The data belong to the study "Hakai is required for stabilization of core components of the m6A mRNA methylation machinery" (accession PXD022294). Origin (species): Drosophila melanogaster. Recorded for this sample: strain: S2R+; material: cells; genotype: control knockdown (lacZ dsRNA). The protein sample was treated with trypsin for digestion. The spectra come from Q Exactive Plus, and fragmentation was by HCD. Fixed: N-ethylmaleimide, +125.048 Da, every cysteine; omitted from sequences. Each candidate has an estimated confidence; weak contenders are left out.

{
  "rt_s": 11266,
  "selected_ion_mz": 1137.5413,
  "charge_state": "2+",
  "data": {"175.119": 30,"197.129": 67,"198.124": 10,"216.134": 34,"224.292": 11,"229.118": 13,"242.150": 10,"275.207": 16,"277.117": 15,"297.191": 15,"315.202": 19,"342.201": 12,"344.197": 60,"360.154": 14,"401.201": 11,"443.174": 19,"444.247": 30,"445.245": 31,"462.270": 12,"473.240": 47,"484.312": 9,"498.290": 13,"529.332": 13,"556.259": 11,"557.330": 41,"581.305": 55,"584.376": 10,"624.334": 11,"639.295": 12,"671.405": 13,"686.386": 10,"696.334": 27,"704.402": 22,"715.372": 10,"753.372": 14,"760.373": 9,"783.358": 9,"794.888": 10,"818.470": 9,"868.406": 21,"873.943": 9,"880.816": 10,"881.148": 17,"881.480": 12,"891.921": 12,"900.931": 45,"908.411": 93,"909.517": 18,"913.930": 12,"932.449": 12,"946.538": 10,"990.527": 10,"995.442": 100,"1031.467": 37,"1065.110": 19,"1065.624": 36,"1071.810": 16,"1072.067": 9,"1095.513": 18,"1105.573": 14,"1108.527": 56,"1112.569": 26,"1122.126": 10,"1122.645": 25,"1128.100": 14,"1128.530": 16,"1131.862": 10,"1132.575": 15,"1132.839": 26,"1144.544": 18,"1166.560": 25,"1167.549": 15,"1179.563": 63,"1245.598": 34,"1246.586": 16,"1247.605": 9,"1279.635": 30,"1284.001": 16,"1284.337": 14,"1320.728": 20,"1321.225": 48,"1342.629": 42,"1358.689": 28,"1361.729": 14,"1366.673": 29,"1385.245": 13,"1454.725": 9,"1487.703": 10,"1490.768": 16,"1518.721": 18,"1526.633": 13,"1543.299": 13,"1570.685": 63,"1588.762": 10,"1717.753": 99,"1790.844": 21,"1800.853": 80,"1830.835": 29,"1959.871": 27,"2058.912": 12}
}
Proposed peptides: {"SKVEIFCYALSPDDGTTFR": "99%"}
PTMs: only the fixed ones
Chemical formula: C102H152N24O33S
Calculated monoisotopic mass: 2273.0674 Da
Error: +0.3 ppm
Matched intensity: 44%
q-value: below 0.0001
Species: Drosophila melanogaster
Measured neutral mass: 2273.068 Da
Marked peaks: [(175.119, "y1"), (198.124, "b2-H2O"), (216.134, "b2"), (229.118, "VE internal"), (297.191, "b3-H2O"), (315.202, "b3"), (342.201, "VEI internal"), (444.247, "b4"), (529.332, "a5"), (557.330, "b5"), (581.305, "y5"), (686.386, "b6-H2O"), (696.334, "y6"), (704.402, "b6"), (908.411, "y8"), (932.449, "b7"), (995.442, "y9"), (1095.513, "b8"), (1108.527, "y10"), (1128.530, "p-H2O++"), (1166.560, "b9"), (1179.563, "y11"), (1279.635, "b10"), (1342.629, "y12"), (1366.673, "b11"), (1570.685, "y13"), (1717.753, "y14"), (1830.835, "y15"), (1959.871, "y16")]